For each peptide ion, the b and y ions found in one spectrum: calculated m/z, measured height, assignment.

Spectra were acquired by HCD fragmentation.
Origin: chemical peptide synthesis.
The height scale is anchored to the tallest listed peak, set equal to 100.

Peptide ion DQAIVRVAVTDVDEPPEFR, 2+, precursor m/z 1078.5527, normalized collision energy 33
[175.12,13](y1) [244.09,8](b2) [315.13,17](b3)
[322.19,31](y2) [428.21,6](b4) [527.28,3](b5)
[548.28,4](y4) [645.34,100](y5) [683.38,5](b6)
[774.38,54](y6) [815.42,3](y14 2+) [853.49,3](b8)
[864.95,2](y15 2+) [952.56,4](b9) [957.01,2](y17 2+)
[988.47,21](y8) [1021.04,41](y18 2+) [1053.61,7](b10)
[1168.63,29](b11) [1204.55,5](y10) [1267.70,12](b12)
[1374.65,6](y12) [1382.73,53](b13) [1473.72,6](y13)
[1511.77,33](b14) [1834.92,4](b17)

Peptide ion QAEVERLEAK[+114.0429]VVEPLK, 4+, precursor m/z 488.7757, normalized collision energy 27
[147.11,23](y1) [179.13,2](y3 2+) [200.10,4](b2)
[260.20,6](y2) [293.18,5](y5 2+) [329.15,2](b3)
[342.72,3](y6 2+) [357.25,70](y3) [423.56,2](b10 3+)
[456.58,3](b11 3+) [463.79,10](y7 2+) [465.95,3](y11 3+)
[478.25,2](b8 2+) [486.29,45](y4) [499.31,10](y8 2+)
[508.96,10](y12 3+) [513.76,16](b9 2+) [541.99,14](y13 3+)
[585.00,3](y14 3+) [585.36,100](y5) [608.68,4](y15 3+)
[634.83,3](b10 2+) [684.43,53](y6) [698.42,6](y11 2+)
[762.94,13](y12 2+) [812.48,7](y13 2+) [826.44,3](b7)
[926.57,2](y7) [997.60,2](y8) [1026.52,8](b9)

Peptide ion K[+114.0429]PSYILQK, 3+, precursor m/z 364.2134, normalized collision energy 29
[147.11,42](y1) [214.12,4](b3 2+) [251.17,4](y4 2+)
[275.17,46](y2) [332.71,4](y5 2+) [340.20,43](b2)
[388.26,100](y3) [424.75,11](y7 2+) [427.23,34](b3)
[501.34,44](y4) [590.29,58](b4) [664.40,15](y5)
[703.38,11](b5) [751.43,40](y6) [848.49,9](y7)

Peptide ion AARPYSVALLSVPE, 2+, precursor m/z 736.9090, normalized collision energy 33
[148.06,8](y1) [245.11,100](y2) [299.18,3](b3)
[344.18,2](y3) [373.20,3](b7 2+) [408.72,15](b8 2+)
[465.26,9](b9 2+) [521.81,2](b10 2+) [565.32,3](b11 2+)
[646.33,1](b6) [745.40,6](b7) [816.44,23](b8)
[929.52,14](b9) [1042.60,3](b10) [1129.64,8](b11)
[1228.70,22](b12)

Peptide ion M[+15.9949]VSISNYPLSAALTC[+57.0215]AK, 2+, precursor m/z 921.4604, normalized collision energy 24
[147.11,2](y1) [218.15,2](y2) [247.11,31](b2)
[334.14,16](b3) [378.18,6](y3) [447.23,5](b4)
[479.23,13](y4) [534.26,6](b5) [592.31,7](y5)
[648.30,4](b6) [663.35,9](y6) [734.39,6](y7)
[798.41,6](y15 2+) [811.37,21](b7) [821.42,10](y8)
[934.50,3](y9) [1021.50,1](b9) [1031.56,100](y10)
[1194.62,21](y11) [1250.61,2](b12) [1308.66,19](y12)
[1363.69,1](b13) [1395.69,46](y13) [1508.78,10](y14)
[1595.81,17](y15)

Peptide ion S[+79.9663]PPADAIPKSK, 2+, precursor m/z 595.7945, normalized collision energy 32
[147.11,7](y1) [234.14,22](y2) [265.06,2](b2)
[362.11,3](b3) [362.24,3](y3) [459.29,100](y4)
[463.77,27](y9 2+) [512.30,55](y10 2+) [572.38,11](y5)
[643.41,21](y6) [758.44,27](y7) [829.48,59](y8)
[926.53,86](y9)

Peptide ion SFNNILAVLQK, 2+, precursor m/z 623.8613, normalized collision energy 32
[147.11,15](y1) [235.11,35](b2) [275.17,30](y2)
[349.15,12](b3) [388.26,55](y3) [463.19,22](b4)
[487.32,28](y4) [558.36,52](y5) [576.28,15](b5)
[580.35,1](y10 2+) [671.45,100](y6) [689.36,1](b6)
[760.40,1](b7) [784.53,20](y7) [859.47,1](b8)
[898.57,14](y8) [1012.61,23](y9)

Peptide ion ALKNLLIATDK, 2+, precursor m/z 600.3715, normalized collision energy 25
[185.13,9](b2) [363.19,9](y3) [434.22,18](y4)
[508.31,100](y9 2+) [547.31,9](y5) [564.85,18](y10 2+)
[660.39,18](y6) [887.52,27](y8) [1015.61,9](y9)

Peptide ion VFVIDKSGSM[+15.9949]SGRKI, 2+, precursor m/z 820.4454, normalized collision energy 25
[247.14,67](b2) [346.21,100](b3) [459.30,20](b4)
[533.79,46](y10 2+) [574.32,32](b5) [591.30,18](y11 2+)
[647.84,75](y12 2+) [690.85,20](b13 2+) [697.38,67](y13 2+)
[754.90,76](b14 2+) [770.91,37](y14 2+) [789.45,28](b7)
[851.44,39](y8) [938.47,67](y9) [1066.57,48](y10)
[1181.59,59](y11) [1294.68,18](y12)

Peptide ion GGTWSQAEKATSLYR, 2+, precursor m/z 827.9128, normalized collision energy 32
[175.12,28](y1) [216.10,18](b3) [338.18,13](y2)
[402.18,9](b4) [451.27,8](y3) [489.21,8](b5)
[519.78,3](y9 2+) [538.30,16](y4) [583.81,10](y10 2+)
[617.27,4](b6) [627.33,49](y11 2+) [639.35,34](y5)
[688.30,6](b7) [710.38,68](y6) [720.37,38](y12 2+)
[770.89,16](y13 2+) [817.35,4](b8) [838.48,67](y7)
[967.52,72](y8) [1016.48,6](b10) [1038.56,100](y9)
[1117.53,2](b11) [1166.62,49](y10) [1253.65,88](y11)
[1439.73,7](y12) [1480.71,2](b14)

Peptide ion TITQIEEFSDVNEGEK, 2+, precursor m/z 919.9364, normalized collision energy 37
[147.11,16](y1) [215.14,100](b2) [276.16,8](y2)
[316.19,18](b3) [333.18,48](y3) [444.25,8](b4)
[462.22,48](y4) [557.33,7](b5) [576.26,79](y5)
[577.25,3](y10 2+) [675.33,49](y6) [790.36,29](y7)
[877.39,45](y8) [1024.46,41](y9) [1153.50,25](y10)
[1282.54,37](y11) [1395.63,16](y12)